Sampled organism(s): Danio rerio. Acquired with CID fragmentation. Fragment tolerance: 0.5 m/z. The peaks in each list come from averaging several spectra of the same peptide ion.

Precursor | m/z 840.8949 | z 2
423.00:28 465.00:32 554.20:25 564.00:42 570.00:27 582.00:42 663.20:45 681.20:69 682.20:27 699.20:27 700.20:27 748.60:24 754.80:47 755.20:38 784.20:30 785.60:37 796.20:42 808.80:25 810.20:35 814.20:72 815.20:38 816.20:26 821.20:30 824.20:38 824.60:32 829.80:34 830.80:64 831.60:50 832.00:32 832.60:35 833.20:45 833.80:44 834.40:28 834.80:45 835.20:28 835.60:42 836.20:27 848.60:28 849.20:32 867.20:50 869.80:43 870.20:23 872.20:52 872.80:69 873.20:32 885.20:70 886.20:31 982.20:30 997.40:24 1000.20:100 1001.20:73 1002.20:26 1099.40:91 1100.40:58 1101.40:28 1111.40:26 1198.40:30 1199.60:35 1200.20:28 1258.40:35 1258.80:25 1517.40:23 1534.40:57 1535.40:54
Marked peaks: 423.00 is y3 +YLK, 570.00 is y4 +M[+15.9949], 699.20 is y5 +E, 814.20 is y6 +D, 885.20 is y7 +A, 1000.20 is y8 +D, 1099.40 is y9 +V, 1198.40 is y10 +V, 754.80 is y12^2+ +YF, 582.00 is b5, 681.20 is b6 +V, 796.20 is b7 +D, 867.20 is b8 +A, 982.20 is b9 +D, 1111.40 is b10 +E, 1258.40 is b11 +M[+15.9949], 1534.40 is b13 +YL, 465.00 is b4-H2O, 663.20 is b6-H2O, 849.20 is b8-H2O, 554.20 is a5, 682.20 is b6 13C, 815.20 is y6 13C, 886.20 is y7 13C, 1001.20 is y8 13C, 1100.40 is y9 13C, 1535.40 is b13 13C
Best match: TAYFVVDADEM[+15.9949]YLK (0.99)
Share of listed intensity explained: 49%; Bond coverage: 10 of 13; Residues the ladder does not order: T1-A2, Y3-F4, Y12-L13